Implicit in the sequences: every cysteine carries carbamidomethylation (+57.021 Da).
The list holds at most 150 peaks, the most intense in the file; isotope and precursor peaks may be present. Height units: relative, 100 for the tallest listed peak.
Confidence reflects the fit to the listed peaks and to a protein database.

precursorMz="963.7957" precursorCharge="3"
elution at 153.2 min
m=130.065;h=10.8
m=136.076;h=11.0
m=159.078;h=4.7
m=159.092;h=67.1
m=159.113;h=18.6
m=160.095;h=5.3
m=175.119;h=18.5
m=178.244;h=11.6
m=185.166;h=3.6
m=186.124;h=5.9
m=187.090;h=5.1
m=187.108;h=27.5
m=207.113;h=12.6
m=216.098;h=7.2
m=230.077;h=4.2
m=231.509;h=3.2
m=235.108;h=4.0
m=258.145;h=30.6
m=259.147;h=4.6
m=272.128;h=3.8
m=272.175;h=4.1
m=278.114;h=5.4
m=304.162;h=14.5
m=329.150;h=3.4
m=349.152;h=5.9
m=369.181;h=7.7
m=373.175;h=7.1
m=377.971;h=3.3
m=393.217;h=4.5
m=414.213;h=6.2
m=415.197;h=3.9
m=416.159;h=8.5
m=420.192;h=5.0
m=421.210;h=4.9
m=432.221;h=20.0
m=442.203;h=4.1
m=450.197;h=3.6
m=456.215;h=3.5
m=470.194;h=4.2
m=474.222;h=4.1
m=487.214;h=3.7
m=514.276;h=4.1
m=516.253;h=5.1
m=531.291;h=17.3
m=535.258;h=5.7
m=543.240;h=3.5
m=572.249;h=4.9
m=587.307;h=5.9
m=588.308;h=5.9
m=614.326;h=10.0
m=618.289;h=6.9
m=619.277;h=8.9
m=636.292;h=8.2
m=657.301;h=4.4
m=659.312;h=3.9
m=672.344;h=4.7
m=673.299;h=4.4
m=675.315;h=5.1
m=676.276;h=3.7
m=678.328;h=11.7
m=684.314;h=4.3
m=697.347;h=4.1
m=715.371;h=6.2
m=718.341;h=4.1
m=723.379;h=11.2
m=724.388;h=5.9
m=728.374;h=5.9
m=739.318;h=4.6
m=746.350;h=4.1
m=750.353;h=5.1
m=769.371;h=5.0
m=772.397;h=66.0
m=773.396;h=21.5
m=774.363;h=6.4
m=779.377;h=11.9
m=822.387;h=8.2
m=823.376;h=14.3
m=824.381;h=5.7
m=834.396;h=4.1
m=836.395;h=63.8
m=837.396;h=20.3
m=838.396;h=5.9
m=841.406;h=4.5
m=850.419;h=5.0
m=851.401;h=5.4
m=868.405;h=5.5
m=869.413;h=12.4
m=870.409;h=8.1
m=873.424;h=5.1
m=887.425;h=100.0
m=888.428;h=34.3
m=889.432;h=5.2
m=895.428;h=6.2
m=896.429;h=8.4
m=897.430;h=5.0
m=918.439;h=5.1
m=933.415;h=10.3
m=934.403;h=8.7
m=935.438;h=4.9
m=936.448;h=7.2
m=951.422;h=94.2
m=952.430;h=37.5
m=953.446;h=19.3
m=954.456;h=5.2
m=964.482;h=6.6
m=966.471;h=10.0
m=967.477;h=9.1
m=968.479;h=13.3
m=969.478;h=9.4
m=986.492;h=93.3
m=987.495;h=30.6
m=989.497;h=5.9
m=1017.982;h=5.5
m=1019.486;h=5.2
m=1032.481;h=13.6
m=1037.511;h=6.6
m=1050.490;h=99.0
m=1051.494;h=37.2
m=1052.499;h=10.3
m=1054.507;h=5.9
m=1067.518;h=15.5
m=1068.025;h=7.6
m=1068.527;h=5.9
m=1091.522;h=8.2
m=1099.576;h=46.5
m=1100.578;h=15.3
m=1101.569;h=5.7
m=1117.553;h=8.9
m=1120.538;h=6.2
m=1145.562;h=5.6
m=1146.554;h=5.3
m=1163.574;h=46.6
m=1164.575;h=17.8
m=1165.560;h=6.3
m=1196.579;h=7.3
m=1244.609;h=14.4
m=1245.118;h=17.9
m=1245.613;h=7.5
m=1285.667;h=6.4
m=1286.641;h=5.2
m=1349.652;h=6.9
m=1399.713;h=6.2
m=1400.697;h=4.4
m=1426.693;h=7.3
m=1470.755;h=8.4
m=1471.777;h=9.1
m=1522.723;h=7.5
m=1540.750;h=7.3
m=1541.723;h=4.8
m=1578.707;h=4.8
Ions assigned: 136.076 = immonium Y | 159.078 = TG internal | 159.092 = immonium W | 159.113 = a2 | 160.095 = immonium W 13C | 175.119 = y1 | 187.108 = b2 | 207.113 = AY-CO internal | 216.098 = NT internal | 230.077 = DN internal | 235.108 = AY internal | 258.145 = b3 | 259.147 = b3 13C | 278.114 = YN internal | 304.162 = y2 | 349.152 = AYN internal | 373.175 = TGVD internal | 393.217 = a4 | 414.213 = y3-H2O | 415.197 = y3-NH3 | 416.159 = DNW internal | 420.192 = NTGF internal | 421.210 = b4 | 432.221 = y3 | 450.197 = AYNT internal | 531.291 = y4 | 535.258 = b5 | 614.326 = y5-CH4SO | 618.289 = b6-H2O | 619.277 = b6-NH3 | 636.292 = b6 | 675.315 = b7-H2O | 678.328 = y5 | 715.371 = y6-CH4SO | 772.397 = y7-CH4SO | 773.396 = y7-CH4SO 13C | 779.377 = y6 | 822.387 = b8-H2O | 836.395 = y7 | 837.396 = y7 13C | 838.396 = y7 13C2 | 887.425 = y8-CH4SO | 888.428 = y8-CH4SO 13C | 889.432 = y8-CH4SO 13C2 | 918.439 = y16^2+ | 933.415 = y8-H2O | 934.403 = y8-NH3 | 936.448 = b9-NH3 | 951.422 = y8 | 952.430 = y8 13C | 986.492 = y9-CH4SO | 987.495 = y9-CH4SO 13C | 1032.481 = y9-H2O | 1037.511 = b10-NH3 | 1050.490 = y9 | 1051.494 = y9 13C | 1052.499 = y9 13C2 | 1099.576 = y10-CH4SO | 1100.578 = y10-CH4SO 13C | 1145.562 = y10-H2O | 1163.574 = y10 | 1164.575 = y10 13C | 1349.652 = y11 | 1426.693 = b14 | 1522.723 = b15-H2O | 1540.750 = b15 | 1578.707 = y13
First choice: SVAYNTGFLTTGVDNWLVDGTM(+15.99)VQER - 0.99
Modified residues: oxidation on M22
Calculated monoisotopic mass: 2888.3651 Da
Mass error: +0.1 ppm
Intensity explained: 71%
Cleavages seen: 19 of 25
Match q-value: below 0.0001
Protein: Up-regulated in Daf-2 domain-containing protein (pud-1.2, G5EET8)
Protein positions: 59-84
Precursor neutral mass: 2888.365 Da

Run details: This one is from Caenorhabditis elegans. Sample conditions: material: whole body; genotype: wild type; treatment: Pseudomonas lurida MYb11; time: 12 h post L4 (young adult); medium: peptone-free medium plates. The sample was digested using trypsin. The instrument in this experiment was Orbitrap Fusion Lumos; ions were fragmented by HCD.